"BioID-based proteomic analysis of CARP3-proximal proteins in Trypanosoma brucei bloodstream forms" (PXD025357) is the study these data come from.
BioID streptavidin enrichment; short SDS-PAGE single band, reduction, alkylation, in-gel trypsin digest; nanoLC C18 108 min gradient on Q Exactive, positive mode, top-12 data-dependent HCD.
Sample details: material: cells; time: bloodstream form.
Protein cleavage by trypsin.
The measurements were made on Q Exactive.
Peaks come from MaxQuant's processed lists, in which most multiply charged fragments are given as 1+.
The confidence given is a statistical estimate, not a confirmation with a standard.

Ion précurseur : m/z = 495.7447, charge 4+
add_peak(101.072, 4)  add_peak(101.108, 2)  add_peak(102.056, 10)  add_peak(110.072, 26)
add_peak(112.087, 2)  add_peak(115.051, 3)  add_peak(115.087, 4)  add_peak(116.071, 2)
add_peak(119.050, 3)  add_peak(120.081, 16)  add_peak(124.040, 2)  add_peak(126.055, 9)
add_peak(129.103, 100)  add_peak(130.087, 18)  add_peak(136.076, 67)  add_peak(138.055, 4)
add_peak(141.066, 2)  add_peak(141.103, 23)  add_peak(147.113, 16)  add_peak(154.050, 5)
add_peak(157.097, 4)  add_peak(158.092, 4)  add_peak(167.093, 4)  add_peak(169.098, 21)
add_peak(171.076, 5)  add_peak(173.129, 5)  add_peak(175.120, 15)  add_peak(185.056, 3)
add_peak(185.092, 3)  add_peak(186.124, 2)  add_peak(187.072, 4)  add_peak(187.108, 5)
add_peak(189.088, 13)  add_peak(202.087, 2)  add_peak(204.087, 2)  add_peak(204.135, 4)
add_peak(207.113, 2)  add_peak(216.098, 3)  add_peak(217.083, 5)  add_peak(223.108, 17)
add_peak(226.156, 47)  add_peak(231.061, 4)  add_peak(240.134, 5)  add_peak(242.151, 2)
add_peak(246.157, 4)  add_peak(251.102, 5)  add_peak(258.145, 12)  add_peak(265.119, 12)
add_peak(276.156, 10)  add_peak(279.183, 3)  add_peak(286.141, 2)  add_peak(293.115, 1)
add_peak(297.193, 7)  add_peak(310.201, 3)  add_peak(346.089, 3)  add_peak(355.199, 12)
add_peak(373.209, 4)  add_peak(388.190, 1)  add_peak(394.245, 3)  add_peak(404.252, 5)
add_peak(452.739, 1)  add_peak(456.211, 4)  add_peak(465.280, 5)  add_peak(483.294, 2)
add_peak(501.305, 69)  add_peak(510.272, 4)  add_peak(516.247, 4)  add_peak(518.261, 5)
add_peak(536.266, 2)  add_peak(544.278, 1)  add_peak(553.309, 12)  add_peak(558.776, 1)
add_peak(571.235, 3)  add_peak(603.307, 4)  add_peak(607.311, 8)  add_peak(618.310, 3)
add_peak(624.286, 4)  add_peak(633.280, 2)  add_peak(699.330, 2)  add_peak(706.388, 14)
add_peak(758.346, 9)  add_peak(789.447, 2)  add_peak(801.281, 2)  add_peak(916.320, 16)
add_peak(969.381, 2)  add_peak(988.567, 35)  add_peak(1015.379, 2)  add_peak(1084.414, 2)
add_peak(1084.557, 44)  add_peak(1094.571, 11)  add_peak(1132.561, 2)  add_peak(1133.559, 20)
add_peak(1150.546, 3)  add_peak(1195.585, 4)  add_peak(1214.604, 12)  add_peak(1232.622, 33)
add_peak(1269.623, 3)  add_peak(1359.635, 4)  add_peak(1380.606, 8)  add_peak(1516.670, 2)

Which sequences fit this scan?
1. APKPAPKDDDDDDVPKEK: 99%

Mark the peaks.
immonium K = 101.108, immonium E = 102.056, y1-H2O = 129.103, y1-NH3 = 130.087, a2 = 141.103, y1 = 147.113, b2 = 169.098, y4-H2O(2+) = 242.151, y2-H2O = 258.145, y2 = 276.156, b3-H2O = 279.183, b3 = 297.193, internal DDD = 346.089, internal PKE = 355.199, b4 = 394.245, y3 = 404.252, internal PKDD = 456.211, b5 = 465.280, y4-H2O = 483.294, y4 = 501.305, b10(2+) = 518.261, internal PKDDD = 571.235, b12-H2O(2+) = 624.286, y13(2+) = 758.346, b11 = 1150.546, b13 = 1380.606